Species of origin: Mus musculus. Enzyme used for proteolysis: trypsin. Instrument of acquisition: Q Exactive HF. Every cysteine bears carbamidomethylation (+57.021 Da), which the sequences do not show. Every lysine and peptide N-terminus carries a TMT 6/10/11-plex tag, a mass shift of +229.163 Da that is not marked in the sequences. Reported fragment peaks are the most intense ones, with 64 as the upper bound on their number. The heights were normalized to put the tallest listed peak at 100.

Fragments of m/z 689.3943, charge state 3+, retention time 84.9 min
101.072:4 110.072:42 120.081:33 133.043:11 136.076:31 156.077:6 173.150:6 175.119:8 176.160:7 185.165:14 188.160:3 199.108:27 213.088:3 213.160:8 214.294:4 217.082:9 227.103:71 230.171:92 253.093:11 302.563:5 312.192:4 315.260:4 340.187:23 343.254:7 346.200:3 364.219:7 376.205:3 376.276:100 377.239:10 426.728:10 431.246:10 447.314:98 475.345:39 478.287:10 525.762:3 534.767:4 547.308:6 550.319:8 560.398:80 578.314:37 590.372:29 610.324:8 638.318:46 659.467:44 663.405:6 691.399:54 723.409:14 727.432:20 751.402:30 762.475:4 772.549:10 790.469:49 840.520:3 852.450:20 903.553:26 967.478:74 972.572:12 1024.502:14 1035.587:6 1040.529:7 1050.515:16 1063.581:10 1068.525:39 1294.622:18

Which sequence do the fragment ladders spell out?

The precursor, m/z 689.3943 with charge state 3+, has neutral mass 2065.161 Da.

y ladder (C-terminus first), start = water + proton (19.018):
y1 376.276: +357.258 = K(+229.16)
y2 447.314: +71.038 = A
y3 560.398: +113.084 = L/I
y4 659.467: +99.069 = V
y5 772.549: +113.082 = L/I
Going from the last y ion to the whole peptide (MH+): 1293.62 = unidentified residues

b-ion ladder, read starting at the N-terminus, from a single proton (1.007):
b1 377.239: +376.232 = F with the terminal +229.16
b2 478.287: +101.048 = T
b3 638.318: +160.031 = C(+57.02)
b4 751.402: +113.084 = L/I
b5 852.450: +101.048 = T
b6 967.478: +115.028 = D
b7 1068.525: +101.047 = T
b9 1294.622: +226.097 = maybe E + P; order not shown

The steps fix FTCLTDT[226.097]LVLAK, where a mass stands for residues that they leave open. Mass does not tell L from I, so L stands for either.

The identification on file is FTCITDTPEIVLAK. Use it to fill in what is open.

226.097 Da is PE, whose residues add up to 226.095.
The whole peptide comes to 2065.154 Da, against 2065.161 measured.

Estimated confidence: very strong
Ion assignments: 376.276 y1 | 447.314 y2 | 560.398 y3 | 659.467 y4 | 772.549 y5 | 377.239 b1 | 478.287 b2 | 638.318 b3 | 751.402 b4 | 852.450 b5 | 967.478 b6 | 1068.525 b7 | 1294.622 b9 | 1050.515 b7-H2O | 610.324 a3 | 723.409 a4 | 1040.529 a7 | 185.165 internal IV-CO | 199.108 internal TP | 213.160 internal IV | 217.082 internal TD | 227.103 internal PE | 340.187 internal PEI | 120.081 immonium F | 133.043 immonium C(cam) | 230.171 whole tag